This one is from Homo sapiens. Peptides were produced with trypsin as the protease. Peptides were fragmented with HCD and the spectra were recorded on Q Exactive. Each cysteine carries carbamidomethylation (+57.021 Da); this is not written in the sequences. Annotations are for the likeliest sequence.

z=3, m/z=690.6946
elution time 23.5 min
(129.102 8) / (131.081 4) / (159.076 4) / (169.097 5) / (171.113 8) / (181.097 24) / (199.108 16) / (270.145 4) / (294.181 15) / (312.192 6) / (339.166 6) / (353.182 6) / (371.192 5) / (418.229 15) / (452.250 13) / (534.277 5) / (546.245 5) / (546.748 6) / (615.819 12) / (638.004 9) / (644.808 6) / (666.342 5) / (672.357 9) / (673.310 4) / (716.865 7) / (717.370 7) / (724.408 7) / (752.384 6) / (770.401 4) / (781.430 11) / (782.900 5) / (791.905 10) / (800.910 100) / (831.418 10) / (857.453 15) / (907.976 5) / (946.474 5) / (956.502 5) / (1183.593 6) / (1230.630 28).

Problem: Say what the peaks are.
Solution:
m/z 418.229: y4+
m/z 717.370: y7+
m/z 831.418: y9+
m/z 1230.630: y13+
m/z 615.819: y13++
m/z 666.342: y14++
m/z 716.865: y15++
m/z 752.384: y16++
m/z 800.910: y17++
m/z 857.453: y18++
m/z 907.976: y19++
m/z 956.502: y20++
m/z 638.004: y20+++
m/z 159.076: b2+
m/z 129.102: y1-H2O+
m/z 791.905: y17-H2O++
m/z 339.166: b4-H2O+
m/z 452.250: b5-H2O+
m/z 131.081: a2+
m/z 169.097: int. PA
m/z 171.113: int. TP-CO
m/z 181.097: int. TP-H2O
m/z 199.108: int. TP
m/z 270.145: int. PAT
m/z 294.181: int. PTL-H2O
m/z 312.192: int. PTL
m/z 371.192: int. PATT

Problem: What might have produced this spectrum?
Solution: GTPTLPATTPSSKGGPTTPSSK - 0.99